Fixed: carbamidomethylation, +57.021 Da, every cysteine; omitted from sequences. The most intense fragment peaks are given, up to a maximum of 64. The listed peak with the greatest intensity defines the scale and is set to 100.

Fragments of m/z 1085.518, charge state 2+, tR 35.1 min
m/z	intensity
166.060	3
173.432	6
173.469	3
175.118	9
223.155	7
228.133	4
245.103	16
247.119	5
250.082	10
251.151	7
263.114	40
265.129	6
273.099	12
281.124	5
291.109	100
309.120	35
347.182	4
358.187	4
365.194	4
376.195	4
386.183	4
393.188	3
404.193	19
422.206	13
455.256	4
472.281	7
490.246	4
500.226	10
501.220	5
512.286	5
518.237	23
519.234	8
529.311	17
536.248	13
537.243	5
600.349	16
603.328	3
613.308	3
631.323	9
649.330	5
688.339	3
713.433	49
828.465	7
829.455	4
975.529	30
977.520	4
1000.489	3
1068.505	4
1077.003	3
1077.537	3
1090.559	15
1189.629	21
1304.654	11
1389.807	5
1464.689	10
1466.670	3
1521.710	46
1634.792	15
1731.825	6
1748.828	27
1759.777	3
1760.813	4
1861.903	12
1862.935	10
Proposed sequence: (ac)-EHINLGCDVDFDIAGPSIR (prob. 0.90)
Modifications: acetylation on the N-terminus
Elemental formula: C93H144N26O32S
Backbone bonds with an ion: 14 of 18
Species: Mus musculus
Fragment ions: 175.118 = y1, 223.155 = HI-CO internal, 228.133 = IN internal, 251.151 = HI internal, 281.124 = a2, 291.109 = b2-H2O, 309.120 = b2, 365.194 = HIN internal, 404.193 = b3-H2O, 422.206 = b3, 455.256 = y4-NH3, 512.286 = y5-NH3, 518.237 = b4-H2O, 529.311 = y5, 536.248 = b4, 600.349 = y6, 631.323 = b5-H2O, 649.330 = b5, 688.339 = b6-H2O, 713.433 = y7, 828.465 = y8, 975.529 = y9, 1077.003 = prec-NH3++, 1090.559 = y10, 1189.629 = y11, 1304.654 = y12, 1464.689 = y13, 1521.710 = y14, 1634.792 = y15, 1731.825 = y16-NH3, 1748.828 = y16, 1861.903 = y17

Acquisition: The biological material was derived from Mus musculus. enzyme=trypsin. Mass spectrometer: Orbitrap Fusion. Fragmentation method: HCD.